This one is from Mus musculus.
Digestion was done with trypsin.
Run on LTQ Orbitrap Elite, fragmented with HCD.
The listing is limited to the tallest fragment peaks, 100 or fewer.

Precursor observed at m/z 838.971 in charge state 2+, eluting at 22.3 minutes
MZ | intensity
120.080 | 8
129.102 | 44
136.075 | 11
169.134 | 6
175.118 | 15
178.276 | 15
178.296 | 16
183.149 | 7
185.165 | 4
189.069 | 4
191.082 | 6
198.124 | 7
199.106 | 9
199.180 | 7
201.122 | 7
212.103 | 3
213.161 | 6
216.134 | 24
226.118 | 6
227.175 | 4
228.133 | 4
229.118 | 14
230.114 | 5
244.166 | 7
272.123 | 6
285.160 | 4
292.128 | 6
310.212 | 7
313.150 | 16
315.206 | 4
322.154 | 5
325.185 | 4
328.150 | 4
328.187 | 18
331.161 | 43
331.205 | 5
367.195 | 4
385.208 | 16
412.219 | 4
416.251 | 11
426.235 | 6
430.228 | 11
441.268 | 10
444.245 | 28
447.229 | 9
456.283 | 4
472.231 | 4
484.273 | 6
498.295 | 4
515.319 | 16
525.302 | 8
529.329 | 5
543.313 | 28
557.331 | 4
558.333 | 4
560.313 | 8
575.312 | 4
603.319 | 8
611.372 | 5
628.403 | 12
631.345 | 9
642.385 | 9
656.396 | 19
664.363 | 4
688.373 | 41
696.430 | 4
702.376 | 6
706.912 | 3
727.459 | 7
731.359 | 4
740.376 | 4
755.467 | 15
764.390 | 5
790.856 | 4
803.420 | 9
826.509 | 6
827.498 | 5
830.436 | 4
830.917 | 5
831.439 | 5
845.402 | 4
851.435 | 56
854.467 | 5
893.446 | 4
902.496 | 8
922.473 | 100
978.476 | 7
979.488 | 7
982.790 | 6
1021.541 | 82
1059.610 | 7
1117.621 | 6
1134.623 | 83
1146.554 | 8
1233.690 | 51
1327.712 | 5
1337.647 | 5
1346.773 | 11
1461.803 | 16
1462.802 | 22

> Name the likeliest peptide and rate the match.
SKDIVLVAYGALGSQR (high)

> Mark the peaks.
922.473 -> y9 | 1134.623 -> y11 | 1021.541 -> y10 | 851.435 -> y8 | 1233.690 -> y12 | 331.161 -> b3 | 688.373 -> y7 | 444.245 -> b4 | 543.313 -> b5 | 216.134 -> b2 | 1462.802 -> y14 13C | 656.396 -> b6 | 328.187 -> DIV internal | 1461.803 -> y14 | 313.150 -> b3-H2O | 515.319 -> a5 | 755.467 -> b7 | 175.118 -> y1 | 229.118 -> DI internal | 628.403 -> a6 | 1346.773 -> y13 | 136.075 -> immonium Y | 416.251 -> a4 | 441.268 -> DIVL internal | 199.106 -> b2-NH3 | 447.229 -> y4 | 631.345 -> y6 | 560.313 -> y5 | 525.302 -> b5-H2O | 198.124 -> b2-H2O | 201.122 -> DI-CO internal | 213.161 -> IV internal | 826.509 -> b8 | 426.235 -> b4-H2O | 1117.621 -> b11 | 292.128 -> AYG internal | 456.283 -> KDIV internal | 185.165 -> IV-CO internal

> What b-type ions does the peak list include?
b2, b3, b4, b5, b6, b7, b8 and b11.